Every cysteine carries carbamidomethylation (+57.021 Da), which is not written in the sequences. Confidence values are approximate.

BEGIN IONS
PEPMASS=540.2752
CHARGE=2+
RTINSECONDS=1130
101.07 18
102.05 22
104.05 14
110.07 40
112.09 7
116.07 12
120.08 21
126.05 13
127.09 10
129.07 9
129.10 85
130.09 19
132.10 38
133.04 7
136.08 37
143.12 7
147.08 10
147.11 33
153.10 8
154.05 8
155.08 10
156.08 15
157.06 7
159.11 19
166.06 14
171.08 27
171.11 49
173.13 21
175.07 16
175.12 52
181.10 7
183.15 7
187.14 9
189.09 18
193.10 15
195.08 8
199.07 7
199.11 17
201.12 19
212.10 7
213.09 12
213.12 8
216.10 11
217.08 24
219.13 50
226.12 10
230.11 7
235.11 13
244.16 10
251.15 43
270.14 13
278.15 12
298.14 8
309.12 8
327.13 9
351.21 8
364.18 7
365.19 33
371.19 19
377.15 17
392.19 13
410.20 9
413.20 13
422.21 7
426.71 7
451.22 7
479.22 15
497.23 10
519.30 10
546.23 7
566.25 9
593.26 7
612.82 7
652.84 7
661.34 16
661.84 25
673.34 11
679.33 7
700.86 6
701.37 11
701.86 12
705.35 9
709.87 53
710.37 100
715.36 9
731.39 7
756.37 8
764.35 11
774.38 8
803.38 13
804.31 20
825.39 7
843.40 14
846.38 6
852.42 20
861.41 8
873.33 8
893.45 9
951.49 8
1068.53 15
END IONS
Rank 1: IHNPPGGTSSL (99%)
Chemical formula: C46H74N14O16 | Calculated monoisotopic mass: 1078.5407 Da | Share of listed intensity explained: 18% | Bond coverage: 6 of 10 | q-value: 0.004 | Measured neutral mass: 1078.536 Da | Residues the ladder does not order: I1-H2, P4-G7
Fragment matches:
Imm-H: 110.07
y1: 132.10
y2-H2O: 201.12
y2: 219.13
b2: 251.15
b3: 365.19
b9-H2O^2: 422.21
b7: 673.34
y8: 715.36
b8-H2O: 756.37
b8: 774.38
b9-H2O: 843.40
b9: 861.41

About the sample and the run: The specimen is from Actinia fragacea. Recorded for this sample: extract: SDT buffer protein extract, trypsin digest. The proteins had been digested by trypsin. Instrument = Q Exactive HF; fragmentation = HCD.